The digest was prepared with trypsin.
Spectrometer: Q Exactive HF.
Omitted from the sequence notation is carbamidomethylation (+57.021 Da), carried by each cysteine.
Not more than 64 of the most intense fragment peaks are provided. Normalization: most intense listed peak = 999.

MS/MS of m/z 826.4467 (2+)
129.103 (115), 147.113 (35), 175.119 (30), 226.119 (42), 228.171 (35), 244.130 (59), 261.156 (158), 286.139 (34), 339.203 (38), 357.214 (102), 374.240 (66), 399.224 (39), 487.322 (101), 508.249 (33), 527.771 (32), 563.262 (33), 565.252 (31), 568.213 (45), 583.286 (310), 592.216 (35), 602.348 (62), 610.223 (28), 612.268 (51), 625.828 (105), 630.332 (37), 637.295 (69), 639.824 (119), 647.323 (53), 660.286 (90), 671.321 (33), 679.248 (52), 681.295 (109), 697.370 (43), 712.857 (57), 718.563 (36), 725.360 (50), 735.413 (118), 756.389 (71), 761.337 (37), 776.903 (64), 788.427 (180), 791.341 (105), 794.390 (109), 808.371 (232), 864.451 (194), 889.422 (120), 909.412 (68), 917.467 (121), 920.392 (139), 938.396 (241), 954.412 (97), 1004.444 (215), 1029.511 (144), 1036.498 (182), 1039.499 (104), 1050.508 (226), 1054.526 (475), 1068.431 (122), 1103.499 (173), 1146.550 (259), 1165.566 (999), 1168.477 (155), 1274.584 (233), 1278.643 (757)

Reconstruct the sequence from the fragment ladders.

The precursor ion at m/z 826.4467 carries charge 2+, so its neutral mass is 1650.879 Da.

For the y series, read from the C-terminus and start from water plus a proton (19.018):
y1 147.113: +128.095 = K
y2 261.156: +114.043 = N
y3 374.240: +113.084 = L/I
y4 487.322: +113.082 = L/I
y5 602.348: +115.026 = D
y6 788.427: +186.079 = W
y7 917.467: +129.040 = E
y8 1054.526: +137.059 = H
Between the last y ion and the whole peptide (MH+): 597.36 = a gap (residues unknown)

From the N-terminus, the b series, with one proton (1.007) as its origin:
b2 228.171: +227.164 = a gap, perhaps K + V
b3 357.214: +129.043 = E
b ion 735.413: +378.199 = a gap (residues unknown)
b ion 864.451: +129.038 = E
b ion 1165.566: +301.115 = a gap, perhaps D + W
b ion 1278.643: +113.077 = L/I
Remainder from the last b ion to MH+ minus water: 355.23 = a gap (residues unknown)

Across the two ladders, b 357.214 to the complement of y 1054.526: 241.15 = a gap, perhaps L/I + Q

Combined: [227.164 Da]E[241.15 Da]HEWDLLNK. These steps give only the mass of each gap. Any L could be I.

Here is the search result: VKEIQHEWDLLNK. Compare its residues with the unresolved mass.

VK weighs 227.163, for the gap of 227.164.
IQ weighs 241.143, for the gap of 241.15.
Total: 1650.873 Da calculated, 1650.879 Da from the precursor.

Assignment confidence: 99%
Peaks accounted for: 129.103 is y1-H2O, 147.113 is y1, 228.171 is b2, 244.130 is y2-NH3, 261.156 is y2, 339.203 is b3-H2O, 357.214 is b3, 374.240 is y3, 487.322 is y4, 508.249 is internal EIQH, 527.771 is y8++, 568.213 is internal HEWD, 583.286 is b9++, 602.348 is y5, 639.824 is b10++, 712.857 is y11++, 735.413 is b6, 776.903 is y12++, 788.427 is y6, 864.451 is b7, 917.467 is y7, 1054.526 is y8, 1165.566 is b9, 1278.643 is b10